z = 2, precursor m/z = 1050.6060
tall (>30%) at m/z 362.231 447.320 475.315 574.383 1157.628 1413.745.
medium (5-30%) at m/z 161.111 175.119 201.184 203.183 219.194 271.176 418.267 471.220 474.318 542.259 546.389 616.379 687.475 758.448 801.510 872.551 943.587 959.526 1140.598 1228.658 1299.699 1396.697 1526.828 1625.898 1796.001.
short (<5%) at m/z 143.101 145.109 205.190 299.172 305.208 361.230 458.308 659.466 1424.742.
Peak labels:
175.119: y1 +R
458.308: y4 +GLL
616.379: y6 +AS
758.448: y8 +AA
959.526: y10 +SN
1157.628: y12 +PT
1228.658: y13 +A
1299.699: y14 +A
1413.745: y15 +N
1526.828: y16 +I
1625.898: y17 +V
362.231: b1 +[+304.2054]-G
475.315: b2 +I
574.383: b3 +V
687.475: b4 +I
801.510: b5 +N
872.551: b6 +A
943.587: b7 +A
271.176: y2-NH3
1140.598: y12-NH3
1796.001: b17-NH3
447.320: a2
546.389: a3
299.172: INA internal
471.220: PTSNA internal
542.259: PTSNAA internal
Top candidate: [+304.2054]-GIVINAAPTSNAAASGLLR
ID confidence: near certain
PTMs: an iTRAQ 8-plex tag on the N-terminus
Molecular formula: C84[13C]7H158N27[15N]O28
Theoretical neutral mass: 2099.2006 Da
Precursor mass error: -1.5 ppm
Matched intensity: 88%
Bond coverage: 12 of 18
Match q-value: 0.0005
Species: Phaeodactylum tricornutum
Measured neutral mass: 2099.197 Da

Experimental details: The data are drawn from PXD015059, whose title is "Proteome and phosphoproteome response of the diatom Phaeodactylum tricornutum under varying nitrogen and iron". Species: Phaeodactylum tricornutum. Recorded for this sample: material: cells. Digest: trypsin. Acquisition instrument: LTQ Orbitrap Velos.